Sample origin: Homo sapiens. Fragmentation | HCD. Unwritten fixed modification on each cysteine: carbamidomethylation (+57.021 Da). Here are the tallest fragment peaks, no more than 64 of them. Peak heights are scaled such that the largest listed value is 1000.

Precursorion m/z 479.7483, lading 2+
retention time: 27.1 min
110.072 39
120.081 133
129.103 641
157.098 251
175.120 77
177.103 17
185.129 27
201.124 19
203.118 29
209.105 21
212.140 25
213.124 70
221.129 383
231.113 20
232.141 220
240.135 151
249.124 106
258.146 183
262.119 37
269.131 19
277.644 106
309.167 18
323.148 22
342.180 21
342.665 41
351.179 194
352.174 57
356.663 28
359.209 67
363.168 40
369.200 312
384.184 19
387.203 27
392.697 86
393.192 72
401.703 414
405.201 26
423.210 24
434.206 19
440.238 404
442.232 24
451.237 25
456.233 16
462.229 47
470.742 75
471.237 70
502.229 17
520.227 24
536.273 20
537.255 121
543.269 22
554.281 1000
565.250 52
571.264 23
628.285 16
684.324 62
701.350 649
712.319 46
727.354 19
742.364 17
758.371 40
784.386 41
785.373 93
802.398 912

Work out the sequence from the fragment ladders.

The 2+ precursor at m/z 479.7483 corresponds to a neutral mass of 957.482 Da.

Series: y; read from: C-terminus; start: water plus a proton (19.018):
y1 175.120: +156.102 = R
y2 232.141: +57.021 = G
y3 369.200: +137.059 = H
y4 440.238: +71.038 = A
y5 554.281: +114.043 = N
y6 701.350: +147.069 = F
y7 802.398: +101.048 = T
How far from the last y ion to MH+? 156.09 = maybe R, or G + V; order not shown

b ladder, starting at 1.007 for a proton, read from the N-terminus:
b ion 157.098: +156.091 = maybe R, or G + V; order not shown
b ion 258.146: +101.048 = T
b ion 727.354: +469.208 = an unresolved gap
Whole peptide (MH+, less water) minus the last b ion: 213.12 = maybe G + R, or N + V; order not shown

Combined: (156.091 Da)TFNAHGR. These steps give only the mass of each gap.

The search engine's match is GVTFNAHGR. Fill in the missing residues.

Gap 156.091 -> GV (156.090)
Calculated mass 957.478 Da; observed 957.482 Da.

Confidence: 99%
Interpreted peaks: H immonium 110.072; F immonium 120.081; a2 129.103; b2 157.098; y1 175.120; internal VT 201.124; internal AH 209.105; internal TF-28 221.129; internal TF-18 231.113; y2 232.141; b3-18 240.135; internal TF 249.124; b3 258.146; internal FN 262.119; y5-17^2 269.131; y5^2 277.644; internal NAH 323.148; y6-17^2 342.665; y6^2 351.179; y3-17 352.174; internal TFN 363.168; y3 369.200; b4-18 387.203; y7-17^2 393.192; y7^2 401.703; y4-17 423.210; internal TFNA 434.206; y4 440.238; y8-18^2 442.232; y8^2 451.237; p-18^2 470.742; p-17^2 471.237; b5-17 502.229; y5-17 537.255; y5 554.281; y6-17 684.324; y6 701.350; b7 727.354; y7-17 785.373; y7 802.398